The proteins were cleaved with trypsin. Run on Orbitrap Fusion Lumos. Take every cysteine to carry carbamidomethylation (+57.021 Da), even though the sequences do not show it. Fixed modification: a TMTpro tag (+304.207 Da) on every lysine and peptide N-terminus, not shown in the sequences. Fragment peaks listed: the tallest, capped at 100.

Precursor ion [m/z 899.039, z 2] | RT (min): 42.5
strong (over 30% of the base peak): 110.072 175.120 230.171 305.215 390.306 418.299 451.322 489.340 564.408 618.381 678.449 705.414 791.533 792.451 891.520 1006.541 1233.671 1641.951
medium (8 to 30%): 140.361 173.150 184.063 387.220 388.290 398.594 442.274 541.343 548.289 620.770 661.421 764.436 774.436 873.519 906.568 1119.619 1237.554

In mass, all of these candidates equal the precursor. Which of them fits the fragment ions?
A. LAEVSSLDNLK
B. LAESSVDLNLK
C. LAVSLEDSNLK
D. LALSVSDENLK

B
Matching the b and y ions to the spectrum gives 10 for A, 14 for B, 7 for C and 7 for D.

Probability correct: 99%
Fragment matches: 1006.541 is b7, 418.299 is b1, 451.322 is y1, 305.215 is tag ion, 390.306 is a1, 618.381 is b3, 1233.671 is b9, 678.449 is y3, 489.340 is b2, 564.408 is y2, 792.451 is b5, 791.533 is y4, 705.414 is b4, 891.520 is b6, 1119.619 is b8, 906.568 is y5, 774.436 is b5-H2O, 661.421 is y3-NH3